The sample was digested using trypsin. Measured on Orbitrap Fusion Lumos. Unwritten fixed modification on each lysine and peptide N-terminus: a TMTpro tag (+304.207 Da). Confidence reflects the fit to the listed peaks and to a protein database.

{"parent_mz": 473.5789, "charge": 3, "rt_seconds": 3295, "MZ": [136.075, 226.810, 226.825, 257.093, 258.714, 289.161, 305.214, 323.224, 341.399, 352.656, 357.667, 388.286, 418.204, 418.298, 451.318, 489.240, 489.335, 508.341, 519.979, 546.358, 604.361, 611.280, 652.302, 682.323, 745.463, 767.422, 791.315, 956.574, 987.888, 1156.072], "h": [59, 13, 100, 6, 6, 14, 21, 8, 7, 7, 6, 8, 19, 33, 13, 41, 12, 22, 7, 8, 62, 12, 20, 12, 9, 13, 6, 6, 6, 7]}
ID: LADYYAENR - 99%
Chemical formula: C57[13C]7H96N14[15N]2O20; Bond coverage: 7 of 8; Residues the ladder does not order: N8-R9
Peak labels: 604.361 (b3), 136.075 (imm(Y)), 489.240 (y4), 418.298 (b1), 305.214 (cleaved tag), 652.302 (y5), 418.204 (y3), 289.161 (y2), 767.422 (b4), 489.335 (b2)